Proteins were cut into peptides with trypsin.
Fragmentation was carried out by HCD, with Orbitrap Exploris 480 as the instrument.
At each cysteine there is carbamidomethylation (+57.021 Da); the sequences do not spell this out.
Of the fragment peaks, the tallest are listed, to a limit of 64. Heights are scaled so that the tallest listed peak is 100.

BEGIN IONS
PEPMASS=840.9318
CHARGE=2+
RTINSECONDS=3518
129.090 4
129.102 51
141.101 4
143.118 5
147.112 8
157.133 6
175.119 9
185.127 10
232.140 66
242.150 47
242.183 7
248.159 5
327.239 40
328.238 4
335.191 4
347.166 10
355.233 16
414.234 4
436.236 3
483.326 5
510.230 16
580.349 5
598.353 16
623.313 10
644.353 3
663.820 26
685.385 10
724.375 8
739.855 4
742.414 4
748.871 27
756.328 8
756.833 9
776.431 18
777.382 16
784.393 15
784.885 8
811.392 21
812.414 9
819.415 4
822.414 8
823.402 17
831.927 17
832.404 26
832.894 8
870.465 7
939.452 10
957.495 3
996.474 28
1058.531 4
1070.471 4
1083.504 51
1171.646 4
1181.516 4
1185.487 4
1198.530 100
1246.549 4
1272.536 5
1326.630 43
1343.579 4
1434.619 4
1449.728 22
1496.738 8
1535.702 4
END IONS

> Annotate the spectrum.
y11 1198.530; y2 232.140; y10 1083.504; b3 242.150; y12 1326.630; a4 327.239; y9 996.474; y14++ 748.871; p-NH3++ 832.404; y12++ 663.820; b14 1449.728; y7 811.392; p-H2O++ 831.927; b6 598.353; y4 510.230; b4 355.233; y15++ 784.393; b7 685.385; b2 185.127; y3 347.166; y8 939.452; y5 623.313; y1 175.119; y14 1496.738; b9 870.465; a2 157.133; b6-H2O 580.349; b5 483.326; b8 742.414; y14-H2O++ 739.855; b12 1171.646; y11-NH3 1181.516; b11 1058.531; GLKD internal 414.234; b10 957.495

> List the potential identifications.
1. LAGLKDSGQSTLYDGR: very high, 99%